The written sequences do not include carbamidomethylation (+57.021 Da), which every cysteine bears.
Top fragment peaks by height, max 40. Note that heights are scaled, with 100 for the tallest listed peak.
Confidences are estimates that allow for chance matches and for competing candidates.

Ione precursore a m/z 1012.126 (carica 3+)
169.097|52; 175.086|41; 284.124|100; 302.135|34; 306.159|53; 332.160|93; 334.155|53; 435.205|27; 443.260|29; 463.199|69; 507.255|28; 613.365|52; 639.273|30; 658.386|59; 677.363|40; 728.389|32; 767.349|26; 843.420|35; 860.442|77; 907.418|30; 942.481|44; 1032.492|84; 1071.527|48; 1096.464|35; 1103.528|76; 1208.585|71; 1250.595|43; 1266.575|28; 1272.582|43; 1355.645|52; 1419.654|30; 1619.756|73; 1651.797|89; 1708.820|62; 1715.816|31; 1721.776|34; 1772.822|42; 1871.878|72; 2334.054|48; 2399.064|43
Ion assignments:
y5: 507.26
y7: 677.36
y9: 907.42
y12: 1272.58
y13: 1419.65
y16: 1715.82
y17: 1772.82
b3: 302.14
y5-CH4SO: 443.26
y7-CH4SO: 613.37
y8-CH4SO: 728.39
y9-CH4SO: 843.42
y10-CH4SO: 942.48
y11-CH4SO: 1071.53
y12-CH4SO: 1208.59
y16-CH4SO: 1651.80
y17-CH4SO: 1708.82
y18-CH4SO: 1871.88
b3-H2O: 284.12
Ranked matches: {"N(+0.98)SVFSTPAYMYGPAQFHEVDDGIGGM(+15.99)VK": "85%"}
Matched intensity: 45%; Backbone bonds with an ion: 8 of 27; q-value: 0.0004; Measured neutral mass: 3033.356 Da

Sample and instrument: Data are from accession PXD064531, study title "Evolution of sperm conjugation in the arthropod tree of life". Sample details: organism: Cuerna striata; material: spermatostyles (pooled from several males); extract: SDS-PAGE gel slice, in-gel tryptic digest; fraction: gel slice 3. The proteins were cleaved with trypsin. Mass spectrometer used: Orbitrap Fusion Lumos.